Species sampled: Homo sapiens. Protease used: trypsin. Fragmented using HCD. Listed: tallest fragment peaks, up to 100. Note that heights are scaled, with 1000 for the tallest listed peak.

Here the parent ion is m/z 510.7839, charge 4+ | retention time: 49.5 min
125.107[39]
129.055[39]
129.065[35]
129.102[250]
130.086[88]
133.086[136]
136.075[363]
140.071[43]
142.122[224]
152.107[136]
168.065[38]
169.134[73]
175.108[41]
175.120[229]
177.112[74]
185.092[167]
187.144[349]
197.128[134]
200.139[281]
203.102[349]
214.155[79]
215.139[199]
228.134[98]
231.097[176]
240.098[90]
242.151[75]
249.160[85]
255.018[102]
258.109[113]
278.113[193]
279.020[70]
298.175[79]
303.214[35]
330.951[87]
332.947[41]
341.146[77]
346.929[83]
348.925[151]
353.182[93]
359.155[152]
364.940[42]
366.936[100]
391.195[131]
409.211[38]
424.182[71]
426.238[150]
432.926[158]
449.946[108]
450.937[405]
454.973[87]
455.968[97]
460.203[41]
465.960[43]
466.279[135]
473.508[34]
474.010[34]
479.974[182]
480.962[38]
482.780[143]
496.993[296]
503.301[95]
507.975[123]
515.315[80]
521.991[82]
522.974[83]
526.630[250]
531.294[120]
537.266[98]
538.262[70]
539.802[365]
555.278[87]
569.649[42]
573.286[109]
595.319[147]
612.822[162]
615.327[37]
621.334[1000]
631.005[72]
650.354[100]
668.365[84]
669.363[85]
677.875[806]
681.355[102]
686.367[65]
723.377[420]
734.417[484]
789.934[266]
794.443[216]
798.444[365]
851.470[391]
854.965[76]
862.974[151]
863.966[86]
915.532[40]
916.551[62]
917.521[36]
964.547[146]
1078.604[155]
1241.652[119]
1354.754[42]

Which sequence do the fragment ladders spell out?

The 4+ precursor ion, m/z 510.7839, has neutral mass 2039.106 Da.

We read the y series from the C-terminus, starting from water plus a proton (19.018):
y1 175.120: +156.102 = R
y2 303.214: +128.094 = K
y3 466.279: +163.065 = Y
y4 595.319: +129.040 = E
y5 723.377: +128.058 = Q
y6 851.470: +128.093 = K
y7 964.547: +113.077 = L/I
y8 1078.604: +114.057 = N
y9 1241.652: +163.048 = Y
y10 1354.754: +113.102 = L/I
Beyond the last y ion, up to the whole peptide (MH+): 685.36 = a stretch that the mass alone does not identify

The b ladder begins at 1.007 (a proton) and is read from the N-terminus:
b2 215.139: +214.132 = perhaps L/I + T (order unknown)
b(n) 573.286: +358.147 = a stretch that the mass alone does not identify
b(n) 686.367: +113.081 = L/I

The steps fix <214.132><358.147>LLYNLKQEYKR, where a mass stands for residues that they leave open. L = Leu or Ile.

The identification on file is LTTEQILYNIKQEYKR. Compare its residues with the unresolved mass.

The gap of 214.132 is LT, calculated 214.132.
The gap of 358.147 is TEQ, calculated 358.149.
The peptide's calculated mass is 2039.105 Da.

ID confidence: 99%
Fragment annotation:
175.120: y1 +R
303.214: y2 +K
466.279: y3 +Y
595.319: y4 +E
723.377: y5 +Q
851.470: y6 +K
426.238: y6++
964.547: y7 +I
482.780: y7++
1078.604: y8 +N
539.802: y8++
1241.652: y9 +Y
621.334: y9++
1354.754: y10 +L
677.875: y10++
734.417: y11++ +I
798.444: y12++ +Q
862.974: y13++ +E
215.139: b2 +LT
573.286: b5 +TEQ
686.367: b6 +I
353.182: y5-H2O++
531.294: y8-NH3++
612.822: y9-NH3++
669.363: y10-NH3++
789.934: y12-NH3++
197.128: b2-H2O
298.175: b3-H2O
555.278: b5-H2O
668.365: b6-H2O
187.144: a2
175.108: TT-CO internal
185.092: TT-H2O internal
200.139: NI-CO internal
203.102: TT internal
214.155: QI-CO internal
228.134: NI internal
231.097: TE internal
240.098: EQ-H2O internal
242.151: QI internal
258.109: EQ internal
278.113: YN internal
341.146: TEQ-H2O internal
359.155: TEQ internal
391.195: LYN internal
460.203: TTEQ internal
136.075: imm. Y